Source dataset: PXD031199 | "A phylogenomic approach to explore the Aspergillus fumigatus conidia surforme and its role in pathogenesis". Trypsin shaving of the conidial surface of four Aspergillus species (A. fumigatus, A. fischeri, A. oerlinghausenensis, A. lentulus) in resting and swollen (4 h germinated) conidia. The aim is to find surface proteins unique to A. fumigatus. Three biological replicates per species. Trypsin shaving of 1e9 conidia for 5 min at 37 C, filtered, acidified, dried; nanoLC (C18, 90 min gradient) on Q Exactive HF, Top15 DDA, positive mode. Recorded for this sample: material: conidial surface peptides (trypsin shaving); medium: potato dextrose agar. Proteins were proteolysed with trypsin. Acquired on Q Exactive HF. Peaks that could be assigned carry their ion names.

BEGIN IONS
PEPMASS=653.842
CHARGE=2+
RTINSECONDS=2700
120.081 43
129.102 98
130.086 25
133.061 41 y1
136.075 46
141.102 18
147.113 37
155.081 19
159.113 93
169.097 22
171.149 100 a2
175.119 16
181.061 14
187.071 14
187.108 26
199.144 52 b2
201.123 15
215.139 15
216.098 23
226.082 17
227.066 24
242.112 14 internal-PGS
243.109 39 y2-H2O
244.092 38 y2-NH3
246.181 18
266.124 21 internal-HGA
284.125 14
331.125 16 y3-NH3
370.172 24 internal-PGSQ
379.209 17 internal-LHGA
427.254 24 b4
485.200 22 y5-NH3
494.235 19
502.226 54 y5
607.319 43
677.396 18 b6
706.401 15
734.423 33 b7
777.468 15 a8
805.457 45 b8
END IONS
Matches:
* VVIDLHGAPGSQN, 99%
Modifications: none; Chemical formula: C56H91N17O19; Explained intensity: 46%; Stretches of unproven order: I3-D4, L5-H6, P9-Q12